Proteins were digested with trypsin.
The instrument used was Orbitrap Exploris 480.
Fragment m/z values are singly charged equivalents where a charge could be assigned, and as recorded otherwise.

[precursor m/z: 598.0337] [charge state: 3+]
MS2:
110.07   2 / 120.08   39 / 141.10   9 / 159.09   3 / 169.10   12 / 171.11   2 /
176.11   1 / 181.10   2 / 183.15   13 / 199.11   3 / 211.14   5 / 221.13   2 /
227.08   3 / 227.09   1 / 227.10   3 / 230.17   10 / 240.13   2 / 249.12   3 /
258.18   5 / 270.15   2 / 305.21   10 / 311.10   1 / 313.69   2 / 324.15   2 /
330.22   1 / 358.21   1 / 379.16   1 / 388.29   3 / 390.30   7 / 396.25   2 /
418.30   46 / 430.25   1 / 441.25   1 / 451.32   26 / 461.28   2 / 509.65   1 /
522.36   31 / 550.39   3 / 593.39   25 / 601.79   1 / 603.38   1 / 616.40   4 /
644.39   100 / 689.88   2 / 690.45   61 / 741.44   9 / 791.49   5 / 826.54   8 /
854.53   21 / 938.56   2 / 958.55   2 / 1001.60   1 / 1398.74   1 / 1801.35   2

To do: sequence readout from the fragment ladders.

The neutral mass is 1791.079 Da for the 3+ precursor at m/z 598.0337.

Take water plus a proton (19.018) as the start and read the y series from the C-terminus:
y1 451.32: +432.30 = K(+304.21)
y2 522.36: +71.04 = A
y3 593.39: +71.03 = A
y4 690.45: +97.06 = P
y5 791.49: +101.04 = T
y6 938.56: +147.07 = F
Difference between MH+ and the last y ion: 853.53 = an open gap

We read the b series from the N-terminus, starting from a proton (1.007):
b1 418.30: +417.29 = L/I with the terminal +304.21
b3 644.39: +226.09 = a gap that fits E + P (order open)
b4 741.44: +97.05 = P
b5 854.53: +113.09 = L/I
b6 1001.60: +147.07 = F

Reading, N- to C-terminus: [TMTpro]-L[gap 226.09]PLFTPAAK[TMTpro] (unresolved stretches are given as masses). Read L as L or I.

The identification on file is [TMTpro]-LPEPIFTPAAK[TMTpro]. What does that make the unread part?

Gap 226.09 -> PE (226.095)
The peptide's calculated mass is 1791.079 Da.

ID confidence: very strong, 99%
Annotated peaks:
| m/z | ion |
|---|---|
| 451.32 | y1 |
| 522.36 | y2 |
| 593.39 | y3 |
| 690.45 | y4 |
| 791.49 | y5 |
| 396.25 | y5++ |
| 938.56 | y6 |
| 418.30 | b1 |
| 644.39 | b3 |
| 741.44 | b4 |
| 854.53 | b5 |
| 1001.60 | b6 |
| 390.30 | a1 |
| 616.40 | a3 |
| 826.54 | a5 |
| 141.10 | internal-PA-CO |
| 169.10 | internal-PA |
| 171.11 | internal-TP-CO |
| 181.10 | internal-TP-H2O |
| 183.15 | internal-PI-CO |
| 199.11 | internal-TP |
| 211.14 | internal-PI |
| 221.13 | internal-FT-CO |
| 227.10 | internal-PE |
| 240.13 | internal-PAA |
| 249.12 | internal-FT |
| 270.15 | internal-TPA |
| 324.15 | internal-PEP |
| 358.21 | internal-PIF |
| 120.08 | immonium F |
| 305.21 | cleaved tag |